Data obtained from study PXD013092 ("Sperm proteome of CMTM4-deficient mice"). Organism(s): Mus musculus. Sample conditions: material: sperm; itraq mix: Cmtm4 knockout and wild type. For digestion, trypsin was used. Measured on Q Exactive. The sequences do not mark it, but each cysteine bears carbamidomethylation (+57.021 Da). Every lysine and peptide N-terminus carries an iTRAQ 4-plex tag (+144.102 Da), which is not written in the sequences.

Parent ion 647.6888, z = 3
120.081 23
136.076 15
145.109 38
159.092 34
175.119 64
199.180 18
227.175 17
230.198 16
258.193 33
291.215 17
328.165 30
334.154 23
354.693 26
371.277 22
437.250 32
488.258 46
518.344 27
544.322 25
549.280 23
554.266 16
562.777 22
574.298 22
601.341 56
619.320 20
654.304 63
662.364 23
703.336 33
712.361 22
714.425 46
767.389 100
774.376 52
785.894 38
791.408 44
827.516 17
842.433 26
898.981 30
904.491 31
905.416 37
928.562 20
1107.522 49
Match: LIFWLPGFDRDYVR (confidence 99%)
Molecular formula: C92[13C]3H137N22[15N]O21; Calculated monoisotopic mass: 1940.0430 Da; Error: +0.8 ppm; Intensity explained: 40%; Bond coverage: 8 of 13; Protein: Glycerophosphodiester phosphodiesterase domain-containing protein 4 (Gdpd4, Q3TT99); Organism: Mus musculus; Observed mass: 1940.045 Da
Ion assignments: y1 175.12, y3 437.25, y5(2+) 354.69, y9(2+) 562.78, y10(2+) 619.32, y11(2+) 712.36, y12(2+) 785.89, y13(2+) 842.43, b1 258.19, b2 371.28, b3 518.34, y9-17 1107.52, y9-17(2+) 554.27, a1 230.20, imm F 120.08, imm Y 136.08, imm W 159.09, tag ion 145.11